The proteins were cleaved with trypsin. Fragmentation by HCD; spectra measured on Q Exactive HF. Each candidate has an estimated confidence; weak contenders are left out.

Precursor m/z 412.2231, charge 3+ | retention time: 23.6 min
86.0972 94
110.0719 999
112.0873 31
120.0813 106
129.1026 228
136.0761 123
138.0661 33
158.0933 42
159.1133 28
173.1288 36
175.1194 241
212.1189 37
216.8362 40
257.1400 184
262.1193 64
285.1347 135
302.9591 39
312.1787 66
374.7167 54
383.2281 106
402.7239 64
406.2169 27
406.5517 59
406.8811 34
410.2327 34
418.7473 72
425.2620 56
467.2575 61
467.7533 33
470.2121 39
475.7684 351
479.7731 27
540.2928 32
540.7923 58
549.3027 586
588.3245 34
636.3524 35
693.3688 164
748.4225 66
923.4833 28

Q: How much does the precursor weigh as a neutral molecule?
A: In daltons, 1233.647, from (m/z − 1.00728) × 3.

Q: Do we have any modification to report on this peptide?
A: No reportable modification.

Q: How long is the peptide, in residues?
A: Its length is 10 residues.

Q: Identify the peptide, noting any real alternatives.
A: HFNAPSHIRR
Confidence: 99%

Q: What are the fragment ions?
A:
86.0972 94 immonium L/I
110.0719 999 immonium H
112.0873 31 immonium R-NH3
120.0813 106 immonium F
129.1026 228 ?
136.0761 123 ?
138.0661 33 ?
158.0933 42 y1-NH3
159.1133 28 ?
173.1288 36 ?
175.1194 241 y1
212.1189 37 ?
216.8362 40 ?
257.1400 184 a2
262.1193 64 internal FN
285.1347 135 b2
302.9591 39 ?
312.1787 66 ?
374.7167 54 y6-NH3^2
383.2281 106 y6^2
402.7239 64 ?
406.2169 27 precursor-H2O^3
406.5517 59 precursor-NH3^3
406.8811 34 ?
410.2327 34 y7-NH3^2
418.7473 72 y7^2
425.2620 56 ?
467.2575 61 y8-NH3^2
467.7533 33 ?
470.2121 39 b4
475.7684 351 y8^2
479.7731 27 ?
540.2928 32 y9-H2O^2
540.7923 58 y9-NH3^2
549.3027 586 y9^2
588.3245 34 ?
636.3524 35 ?
693.3688 164 ?
748.4225 66 y6-NH3
923.4833 28 ?

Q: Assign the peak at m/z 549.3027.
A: The signal at m/z 549.3027 corresponds to y9^2, namely the last 9 residues (FNAPSHIRR), charge 2+.

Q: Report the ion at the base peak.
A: The signal at m/z 110.0719 is annotated immonium H: the immonium ion of histidine.

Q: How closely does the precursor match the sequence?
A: Calculation gives m/z 412.2233, hence an error of -0.4 ppm.

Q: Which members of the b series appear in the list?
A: b2 and b4.